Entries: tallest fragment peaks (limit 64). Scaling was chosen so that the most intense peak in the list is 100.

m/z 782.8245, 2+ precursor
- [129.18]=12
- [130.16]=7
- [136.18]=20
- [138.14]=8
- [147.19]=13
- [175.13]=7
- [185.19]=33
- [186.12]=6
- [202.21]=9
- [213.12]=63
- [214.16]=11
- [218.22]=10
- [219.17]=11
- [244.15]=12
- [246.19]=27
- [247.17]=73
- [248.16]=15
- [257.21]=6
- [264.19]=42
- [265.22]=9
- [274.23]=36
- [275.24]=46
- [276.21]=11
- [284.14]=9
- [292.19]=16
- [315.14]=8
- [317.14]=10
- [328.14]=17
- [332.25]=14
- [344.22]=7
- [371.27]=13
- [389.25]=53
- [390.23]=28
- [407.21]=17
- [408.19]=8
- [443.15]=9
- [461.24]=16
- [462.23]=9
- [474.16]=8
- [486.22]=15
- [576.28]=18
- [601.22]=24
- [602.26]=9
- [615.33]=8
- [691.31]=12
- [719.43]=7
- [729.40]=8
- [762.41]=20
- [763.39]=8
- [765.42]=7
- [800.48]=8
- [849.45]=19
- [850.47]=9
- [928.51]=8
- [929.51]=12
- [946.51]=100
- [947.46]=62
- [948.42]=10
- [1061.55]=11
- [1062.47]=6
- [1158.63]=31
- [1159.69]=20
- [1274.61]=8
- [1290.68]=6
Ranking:
  QYDPDPSADDENAK - very high
Modifications: none
Elemental formula: C64H93N17O29
Calculated monoisotopic mass: 1563.6325 Da
Bonds covered: 12 of 13
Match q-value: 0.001
Taxon: Apis mellifera
Precursor neutral mass: 1563.634 Da
Peak identities: y1-H2O at 129.18, Imm-Y at 136.18, y1 at 147.19, y2 at 218.22, a2 at 264.19, b2-H2O at 274.23, b2-NH3 at 275.24, b2 at 292.19, y3-NH3 at 315.14, y3 at 332.25, b3-H2O at 389.25, b3 at 407.21, y4 at 461.24, b4-H2O at 486.22, y5 at 576.28, b5-H2O at 601.22, y6 at 691.31, y7 at 762.41, y7 iso1 at 763.39, y8 at 849.45, y8 iso1 at 850.47, y9-H2O at 928.51, y9-NH3 at 929.51, y9 at 946.51, y9 iso1 at 947.46, y10 at 1061.55, y10 iso1 at 1062.47, y11 at 1158.63, y11 iso1 at 1159.69

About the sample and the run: Source species: Apis mellifera. Experimental condition: material: hemocytes; extract: cell-surface tryptic shaving peptides. Digest: trypsin. The instrument in this experiment was Orbitrap Exploris 240; ions were fragmented by HCD. Fragment tolerance: 0.5 m/z.